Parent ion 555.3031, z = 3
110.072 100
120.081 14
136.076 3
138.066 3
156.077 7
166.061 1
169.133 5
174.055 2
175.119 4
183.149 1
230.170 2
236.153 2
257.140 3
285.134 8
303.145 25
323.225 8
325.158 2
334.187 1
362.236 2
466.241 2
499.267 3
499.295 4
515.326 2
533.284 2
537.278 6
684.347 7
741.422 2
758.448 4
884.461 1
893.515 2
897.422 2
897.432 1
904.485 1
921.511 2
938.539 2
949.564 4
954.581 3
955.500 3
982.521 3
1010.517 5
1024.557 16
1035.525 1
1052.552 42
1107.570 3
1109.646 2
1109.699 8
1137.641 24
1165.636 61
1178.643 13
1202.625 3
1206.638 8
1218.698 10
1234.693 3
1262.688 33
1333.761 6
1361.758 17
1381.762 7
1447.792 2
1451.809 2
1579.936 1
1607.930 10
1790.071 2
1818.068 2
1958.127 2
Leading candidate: [TMTpro]-ARPEYMIPVHF
Match probability: 0.70
Alternative assignments: [TMTpro]-ARPEYMLPVHF (0.30)
Precursor neutral mass: 1662.887 Da
Identified fragments, taking the likeliest candidate:
110.07 → H immonium
120.08 → F immonium
136.08 → Y immonium
285.13 → y(2)-H2O
303.15 → y(2)
334.19 → int. PVH
499.27 → y(4)
515.33 → b(2)-NH3
741.42 → b(4)-NH3
758.45 → b(4)
893.52 → a(5)
904.49 → b(5)-NH3
921.51 → b(5)
1024.56 → a(6)
1035.53 → b(6)-NH3
1052.55 → b(6)
1137.64 → a(7)
1165.64 → b(7)
1234.69 → a(8)
1262.69 → b(8)
1333.76 → a(9)
1361.76 → b(9)

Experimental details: The sample originates from Python bivittatus. Recorded for this sample: material: heart ventricle tissue; mixed: pooled feeding timepoints (TMT multiplex). Proteolysis was carried out with trypsin. Data acquired on Q Exactive HF-X. Processing: isotope clusters collapsed and converted to charge 1; other peaks left as measured.